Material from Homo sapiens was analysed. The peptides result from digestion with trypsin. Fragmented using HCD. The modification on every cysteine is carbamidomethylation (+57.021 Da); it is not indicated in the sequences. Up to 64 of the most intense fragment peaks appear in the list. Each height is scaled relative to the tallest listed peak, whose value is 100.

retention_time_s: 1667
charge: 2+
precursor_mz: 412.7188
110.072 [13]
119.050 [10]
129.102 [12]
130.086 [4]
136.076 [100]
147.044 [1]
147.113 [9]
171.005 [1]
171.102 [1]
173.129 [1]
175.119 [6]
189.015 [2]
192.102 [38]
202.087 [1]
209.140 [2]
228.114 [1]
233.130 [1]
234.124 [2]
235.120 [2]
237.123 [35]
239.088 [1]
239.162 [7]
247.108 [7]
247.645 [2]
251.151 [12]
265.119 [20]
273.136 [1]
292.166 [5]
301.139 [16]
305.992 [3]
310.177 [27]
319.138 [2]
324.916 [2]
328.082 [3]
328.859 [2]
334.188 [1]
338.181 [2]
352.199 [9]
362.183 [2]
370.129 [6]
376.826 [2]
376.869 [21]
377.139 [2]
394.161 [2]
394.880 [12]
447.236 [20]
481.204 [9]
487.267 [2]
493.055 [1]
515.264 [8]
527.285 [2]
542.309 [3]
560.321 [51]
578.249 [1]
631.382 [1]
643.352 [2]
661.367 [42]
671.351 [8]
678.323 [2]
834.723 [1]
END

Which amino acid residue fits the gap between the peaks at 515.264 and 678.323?
The spacing comes out at 163.059. That corresponds to tyrosine (Y), residue mass 163.063.

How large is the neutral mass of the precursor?
823.423 Da, the result of (m/z minus 1.00728) times 2.

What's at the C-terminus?
Lysine (K)

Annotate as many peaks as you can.
y1 +K = 147.113, y2 +Y = 310.177, y3 +H = 447.236, y4 +L = 560.321, y5 +T = 661.367, b2 +YT = 265.119, b4 +LH = 515.264, b5 +Y = 678.323, y1-18 = 129.102, y1-17 = 130.086, y2-18 = 292.166, y4-18 = 542.309, y5-18 = 643.352, b2-18 = 247.108, a2 = 237.123, a4 = 487.267, internal-LH = 251.151, internal-TLH-18 = 334.188, internal-TLH = 352.199, H immonium = 110.072, Y immonium = 136.076

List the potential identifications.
{"YTLHYK": 0.99}

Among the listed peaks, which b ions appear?
b2, b4 and b5.